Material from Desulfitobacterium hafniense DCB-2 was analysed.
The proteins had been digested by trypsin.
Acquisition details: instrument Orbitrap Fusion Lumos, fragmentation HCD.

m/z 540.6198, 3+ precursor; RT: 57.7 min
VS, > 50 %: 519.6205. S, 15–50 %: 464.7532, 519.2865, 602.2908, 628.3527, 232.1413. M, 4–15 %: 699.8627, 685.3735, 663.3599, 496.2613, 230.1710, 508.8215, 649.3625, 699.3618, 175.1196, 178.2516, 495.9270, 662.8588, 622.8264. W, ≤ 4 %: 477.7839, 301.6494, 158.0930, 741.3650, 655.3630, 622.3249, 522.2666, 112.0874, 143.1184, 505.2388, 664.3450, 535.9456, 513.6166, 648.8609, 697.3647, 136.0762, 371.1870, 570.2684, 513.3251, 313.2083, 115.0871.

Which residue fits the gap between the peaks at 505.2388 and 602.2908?
They sit 97.0520 apart, and that matches proline (P) (residue mass 97.0528).

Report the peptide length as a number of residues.
Number of residues: 13.

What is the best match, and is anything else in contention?
[TMT6plex]-M[Oxidation]LSDGIRPGSEGR (99%)

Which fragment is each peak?
464.7532 [y9²⁺], 519.2865 [prec-CH4SO³⁺], 602.2908 [y6], 628.3527 [b4-CH4SO], 232.1413 [y2], 685.3735 [b5-CH4SO], 230.1710 [cleaved tag], 175.1196 [y1], 622.8264 [y12²⁺ M+1], 301.6494 [y6²⁺], 158.0930 [y1-NH3], 741.3650 [y7-NH3], 622.3249 [y12²⁺], 522.2666 [y10²⁺], 112.0874 [R-NH3 immonium], 505.2388 [y5], 371.1870 [y7-NH3²⁺], 513.3251 [b3-CH4SO]

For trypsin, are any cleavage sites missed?
None were missed.

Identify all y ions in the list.
y1, y2, y5, y6, y9, y10 and y12.

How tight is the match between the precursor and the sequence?
The m/z calculates to 540.6173, so the error is +4.7 ppm.